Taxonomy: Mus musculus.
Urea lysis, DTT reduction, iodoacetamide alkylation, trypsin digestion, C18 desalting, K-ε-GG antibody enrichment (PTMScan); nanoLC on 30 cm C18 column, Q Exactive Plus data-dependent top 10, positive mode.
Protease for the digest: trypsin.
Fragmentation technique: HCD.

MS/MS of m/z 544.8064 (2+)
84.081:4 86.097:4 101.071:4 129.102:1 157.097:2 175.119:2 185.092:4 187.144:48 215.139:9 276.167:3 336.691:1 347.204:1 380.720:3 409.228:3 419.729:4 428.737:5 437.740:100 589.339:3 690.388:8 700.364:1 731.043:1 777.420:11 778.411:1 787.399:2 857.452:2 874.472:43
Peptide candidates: {"TLPSTK[+114.0429]ATR": "firm"}
Modified residues: a diglycine remnant of ubiquitin on K6
Molecular formula: C45H81N15O16
Measured neutral mass: 1087.598 Da
Identified fragments: 437.740 (y7^2+), 187.144 (a2), 874.472 (y7), 777.420 (y6), 215.139 (b2), 690.388 (y5), 428.737 (y7-18^2+), 185.092 (int(PS)), 86.097 (Imm-L/I), 589.339 (y4), 276.167 (y2), 857.452 (y7-17), 175.119 (y1), 157.097 (int(PS-28)), 336.691 (y5-18^2+), 700.364 (int(PSTK[+114.0429]AT)), 347.204 (y3)